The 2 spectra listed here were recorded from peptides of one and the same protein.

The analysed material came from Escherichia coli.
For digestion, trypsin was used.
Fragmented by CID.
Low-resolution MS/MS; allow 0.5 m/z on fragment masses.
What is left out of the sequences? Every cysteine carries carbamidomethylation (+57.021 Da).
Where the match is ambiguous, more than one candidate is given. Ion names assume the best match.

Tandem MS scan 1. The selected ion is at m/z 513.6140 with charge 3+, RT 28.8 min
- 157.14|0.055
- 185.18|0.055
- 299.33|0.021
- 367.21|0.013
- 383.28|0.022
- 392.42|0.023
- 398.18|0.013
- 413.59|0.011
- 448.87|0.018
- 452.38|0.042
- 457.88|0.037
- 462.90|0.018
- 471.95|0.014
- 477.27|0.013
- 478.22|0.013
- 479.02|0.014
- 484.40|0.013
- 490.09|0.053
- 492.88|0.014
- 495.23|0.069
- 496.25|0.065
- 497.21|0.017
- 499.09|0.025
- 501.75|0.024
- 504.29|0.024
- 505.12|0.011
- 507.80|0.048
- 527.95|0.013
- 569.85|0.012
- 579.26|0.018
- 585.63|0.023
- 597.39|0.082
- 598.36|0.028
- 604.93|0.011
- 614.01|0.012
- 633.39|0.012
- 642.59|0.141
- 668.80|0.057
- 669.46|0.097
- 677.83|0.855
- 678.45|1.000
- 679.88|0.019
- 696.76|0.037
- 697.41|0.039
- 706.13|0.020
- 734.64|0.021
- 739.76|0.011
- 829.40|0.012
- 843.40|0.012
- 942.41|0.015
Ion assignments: y3 +VHK at 383.28; y5 +TL at 597.39; y5^2 at 299.33; y7^2 +SV at 392.42; y10^2 +DRD at 585.63; y11^2 +N at 642.59; y12^2 +A at 677.83; y13^2 +I at 734.64; b2 +AI at 185.18; b8 at 843.40; a2 at 157.14; p-H2O^3 at 507.80; y5 M+1 at 598.36
Top candidate: AIANDRDSVTLVHK (prob. 99%)

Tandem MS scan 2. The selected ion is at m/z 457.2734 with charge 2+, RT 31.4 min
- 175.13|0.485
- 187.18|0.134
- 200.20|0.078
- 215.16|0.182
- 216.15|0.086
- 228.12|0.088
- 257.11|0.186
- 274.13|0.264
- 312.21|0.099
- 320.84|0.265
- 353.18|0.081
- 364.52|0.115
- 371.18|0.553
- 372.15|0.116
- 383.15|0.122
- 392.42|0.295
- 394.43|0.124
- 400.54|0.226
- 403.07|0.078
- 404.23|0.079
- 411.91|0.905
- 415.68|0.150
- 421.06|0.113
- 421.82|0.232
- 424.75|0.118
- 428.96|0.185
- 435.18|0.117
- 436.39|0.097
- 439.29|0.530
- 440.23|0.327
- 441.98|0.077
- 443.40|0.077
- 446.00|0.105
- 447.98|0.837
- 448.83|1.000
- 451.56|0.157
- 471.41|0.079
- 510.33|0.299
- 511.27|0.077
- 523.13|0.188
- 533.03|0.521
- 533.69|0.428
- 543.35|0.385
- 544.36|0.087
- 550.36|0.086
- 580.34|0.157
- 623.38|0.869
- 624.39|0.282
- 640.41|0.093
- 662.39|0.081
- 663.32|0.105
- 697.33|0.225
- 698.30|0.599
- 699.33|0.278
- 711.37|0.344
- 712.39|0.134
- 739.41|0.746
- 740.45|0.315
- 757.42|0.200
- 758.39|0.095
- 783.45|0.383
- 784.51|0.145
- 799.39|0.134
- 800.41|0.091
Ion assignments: y1 +R at 175.13; y3 +PV at 371.18; y5 +LR at 640.41; y6 +C at 800.41; b4 at 543.35; b6 +PV at 739.41; y3-H2O at 353.18; y4-NH3 at 510.33; y2-NH3 or b2-NH3 at 257.11; b2 or y2 at 274.13; y5^2 or b5^2 at 320.84; p-H2O^2 at 447.98; y3 M+1 at 372.15; y4-NH3 M+1 at 511.27; b4 M+1 at 544.36; b6 M+1 at 740.45
Top candidate: ICLRPVR (prob. 95%)

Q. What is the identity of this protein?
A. Isocitrate dehydrogenase [NADP] (icd, P08200).

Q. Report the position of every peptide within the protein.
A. ICLRPVR (126-132), AIANDRDSVTLVHK (217-230).

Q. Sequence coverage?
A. Of 416 residues, they cover 21 (5%).